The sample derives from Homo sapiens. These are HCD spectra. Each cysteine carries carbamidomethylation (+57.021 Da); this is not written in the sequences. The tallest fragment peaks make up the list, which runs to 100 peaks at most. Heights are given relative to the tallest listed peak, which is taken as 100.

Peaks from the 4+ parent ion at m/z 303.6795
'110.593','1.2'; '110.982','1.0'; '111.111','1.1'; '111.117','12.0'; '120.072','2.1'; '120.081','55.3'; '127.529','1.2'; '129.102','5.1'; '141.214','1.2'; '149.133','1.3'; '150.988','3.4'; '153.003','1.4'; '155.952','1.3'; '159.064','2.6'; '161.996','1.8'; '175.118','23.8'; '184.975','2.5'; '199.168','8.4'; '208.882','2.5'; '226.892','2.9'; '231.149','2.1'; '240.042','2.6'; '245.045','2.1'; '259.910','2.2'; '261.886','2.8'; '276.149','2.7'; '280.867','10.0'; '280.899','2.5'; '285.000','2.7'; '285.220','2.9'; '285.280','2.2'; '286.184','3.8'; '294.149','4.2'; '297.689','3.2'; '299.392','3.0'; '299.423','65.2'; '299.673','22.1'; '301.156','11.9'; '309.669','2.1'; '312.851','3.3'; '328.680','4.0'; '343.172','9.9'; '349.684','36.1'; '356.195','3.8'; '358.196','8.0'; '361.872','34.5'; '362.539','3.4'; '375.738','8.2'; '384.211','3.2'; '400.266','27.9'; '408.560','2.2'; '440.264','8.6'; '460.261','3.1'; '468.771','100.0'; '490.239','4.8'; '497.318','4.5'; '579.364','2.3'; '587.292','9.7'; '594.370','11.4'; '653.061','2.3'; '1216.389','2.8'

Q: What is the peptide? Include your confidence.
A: {"KFGERPPPKR": "99%"}

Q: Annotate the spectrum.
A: 175.118 y1, 400.266 y3, 497.318 y4, 594.370 y5, 297.689 y5²⁺, 375.738 y6²⁺, 440.264 y7²⁺, 468.771 y8²⁺, 312.851 y8³⁺, 361.872 y9³⁺, 309.669 b5²⁺, 358.196 b6²⁺, 286.184 y2-NH3, 460.261 y8-NH3²⁺, 301.156 b5-NH3²⁺, 349.684 b6-NH3²⁺, 299.423 prec-NH3⁴⁺, 343.172 internal GER, 490.239 internal FGER, 120.081 Imm-F, 299.673 prec-NH3⁴⁺ M+1

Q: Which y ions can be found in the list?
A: y1, y3, y4, y5, y6, y7, y8 and y9.

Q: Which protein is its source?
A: Recombining binding protein suppressor of hairless (RBPJ, Q06330), residues 21 to 30.

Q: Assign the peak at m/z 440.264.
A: m/z 440.264, ion y7²⁺, the last 7 residues (ERPPPKR), charge 2+.

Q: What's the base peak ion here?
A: m/z 468.771, ion y8²⁺, the last 8 residues (GERPPPKR), charge 2+.